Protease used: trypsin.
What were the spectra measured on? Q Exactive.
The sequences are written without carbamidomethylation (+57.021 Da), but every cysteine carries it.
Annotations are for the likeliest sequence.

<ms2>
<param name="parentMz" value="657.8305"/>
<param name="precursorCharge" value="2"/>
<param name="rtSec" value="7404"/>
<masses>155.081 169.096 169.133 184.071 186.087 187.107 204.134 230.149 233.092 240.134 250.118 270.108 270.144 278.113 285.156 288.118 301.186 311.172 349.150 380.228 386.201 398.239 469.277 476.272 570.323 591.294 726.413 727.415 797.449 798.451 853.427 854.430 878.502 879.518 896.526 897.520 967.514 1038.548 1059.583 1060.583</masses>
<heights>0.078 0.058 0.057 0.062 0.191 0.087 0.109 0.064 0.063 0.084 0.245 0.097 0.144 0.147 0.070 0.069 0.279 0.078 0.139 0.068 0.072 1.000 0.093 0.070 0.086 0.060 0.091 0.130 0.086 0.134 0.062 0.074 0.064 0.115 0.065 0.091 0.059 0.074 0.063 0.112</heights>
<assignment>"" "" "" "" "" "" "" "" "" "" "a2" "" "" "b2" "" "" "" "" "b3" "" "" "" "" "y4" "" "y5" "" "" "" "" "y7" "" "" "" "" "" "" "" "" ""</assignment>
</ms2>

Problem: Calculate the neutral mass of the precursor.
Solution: 1313.646 Da [(m/z − 1.00728) × 2].

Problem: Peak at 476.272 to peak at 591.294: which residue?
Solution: A residue mass of 115.027, that of aspartate (D), matches the observed gap of 115.022.

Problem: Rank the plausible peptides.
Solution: {"NYALYVDSLEK": "very strong, 99%"}
Probably mixed in: ANVTKPVVSYIAGVTAPPGK [z=3] - 186.087 b2, 204.134 y2, 285.156 b3, 301.186 y3, 386.201 b4, 398.239 y4, 469.277 y5, 570.323 y6, 726.413 y8, 797.449 y9, 1059.583 b10